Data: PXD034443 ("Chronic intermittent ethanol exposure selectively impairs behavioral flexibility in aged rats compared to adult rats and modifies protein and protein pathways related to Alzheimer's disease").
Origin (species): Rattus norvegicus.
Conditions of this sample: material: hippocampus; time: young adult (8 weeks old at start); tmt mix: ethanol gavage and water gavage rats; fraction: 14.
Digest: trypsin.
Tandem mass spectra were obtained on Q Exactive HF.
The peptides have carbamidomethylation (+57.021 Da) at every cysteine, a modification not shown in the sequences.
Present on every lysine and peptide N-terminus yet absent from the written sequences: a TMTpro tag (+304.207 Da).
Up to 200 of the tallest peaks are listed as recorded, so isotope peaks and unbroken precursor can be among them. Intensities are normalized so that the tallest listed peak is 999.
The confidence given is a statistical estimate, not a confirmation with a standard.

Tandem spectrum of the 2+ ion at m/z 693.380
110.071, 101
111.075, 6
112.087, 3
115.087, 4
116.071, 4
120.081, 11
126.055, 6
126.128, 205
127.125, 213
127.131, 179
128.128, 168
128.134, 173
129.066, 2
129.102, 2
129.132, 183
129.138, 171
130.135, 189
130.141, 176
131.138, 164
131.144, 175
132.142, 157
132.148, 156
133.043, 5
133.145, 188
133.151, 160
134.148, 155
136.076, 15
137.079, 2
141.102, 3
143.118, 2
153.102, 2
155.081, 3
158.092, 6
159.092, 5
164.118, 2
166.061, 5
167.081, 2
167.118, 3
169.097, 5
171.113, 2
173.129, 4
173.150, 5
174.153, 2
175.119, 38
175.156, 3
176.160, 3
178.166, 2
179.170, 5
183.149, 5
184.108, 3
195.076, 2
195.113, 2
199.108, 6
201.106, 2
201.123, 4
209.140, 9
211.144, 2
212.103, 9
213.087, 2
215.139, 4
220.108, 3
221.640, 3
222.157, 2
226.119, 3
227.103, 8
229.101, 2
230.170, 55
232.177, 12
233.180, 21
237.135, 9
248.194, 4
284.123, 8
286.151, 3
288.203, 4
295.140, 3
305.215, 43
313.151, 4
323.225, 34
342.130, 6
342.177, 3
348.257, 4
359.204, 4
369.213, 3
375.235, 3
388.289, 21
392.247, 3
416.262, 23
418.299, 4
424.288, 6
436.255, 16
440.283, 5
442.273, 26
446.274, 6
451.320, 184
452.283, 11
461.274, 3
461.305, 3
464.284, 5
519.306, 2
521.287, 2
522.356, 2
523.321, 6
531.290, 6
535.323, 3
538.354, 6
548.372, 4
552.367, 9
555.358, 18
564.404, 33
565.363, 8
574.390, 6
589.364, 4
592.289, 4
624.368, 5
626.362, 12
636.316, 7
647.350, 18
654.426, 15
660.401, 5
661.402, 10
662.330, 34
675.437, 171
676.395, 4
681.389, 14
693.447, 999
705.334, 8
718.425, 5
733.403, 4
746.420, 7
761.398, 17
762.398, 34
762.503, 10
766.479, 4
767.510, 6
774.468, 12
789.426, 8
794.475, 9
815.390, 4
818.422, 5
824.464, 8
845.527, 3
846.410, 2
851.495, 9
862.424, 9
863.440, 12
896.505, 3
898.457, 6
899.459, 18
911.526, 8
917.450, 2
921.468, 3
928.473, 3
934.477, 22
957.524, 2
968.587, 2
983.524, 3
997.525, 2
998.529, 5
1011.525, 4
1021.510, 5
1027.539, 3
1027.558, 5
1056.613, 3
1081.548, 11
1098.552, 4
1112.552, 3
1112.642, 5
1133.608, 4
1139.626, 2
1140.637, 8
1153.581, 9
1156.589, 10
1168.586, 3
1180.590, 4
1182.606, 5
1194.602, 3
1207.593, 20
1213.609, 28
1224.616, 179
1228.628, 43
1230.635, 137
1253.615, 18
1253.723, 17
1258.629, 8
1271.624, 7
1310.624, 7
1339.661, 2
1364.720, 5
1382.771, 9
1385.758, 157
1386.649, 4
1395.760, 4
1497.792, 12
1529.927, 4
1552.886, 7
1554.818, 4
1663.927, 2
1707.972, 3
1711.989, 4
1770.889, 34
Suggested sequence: FATGLGCSLR
Certainty: 0.90
Formula: C54[13C]7H101N15[15N]2O17S
Explained intensity: 53%
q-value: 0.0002
Protein match: Histone deacetylase (Hdac5, A0A8I6G4R8)
Taxon: Rattus norvegicus
Precursor neutral mass: 1384.745 Da
Residues the ladder does not order: none
Assigned peaks: 175.119 y1 | 288.203 y2 | 375.235 y3 | 592.289 y5 | 762.398 y7 | 863.440 y8 | 934.477 y9 | 452.283 b1 | 523.321 b2 | 624.368 b3 | 681.389 b4 | 794.475 b5 | 851.495 b6 | 1011.525 b7 | 1098.552 b8 | 158.092 y1-NH3 | 846.410 y8-NH3 | 917.450 y9-NH3 | 424.288 a1 | 766.479 a5 | 983.524 a7 | 1385.758 p | 112.087 Imm-R-NH3 | 120.081 Imm-F | 133.043 Imm-C(cam) | 305.215 whole tag | 126.128 reporter ion | 127.125 reporter ion | 127.131 reporter ion | 128.128 reporter ion | 128.134 reporter ion | 129.132 reporter ion | 129.138 reporter ion | 130.135 reporter ion | 130.141 reporter ion | 131.138 reporter ion | 131.144 reporter ion | 132.142 reporter ion | 132.148 reporter ion | 133.145 reporter ion | 133.151 reporter ion | 134.148 reporter ion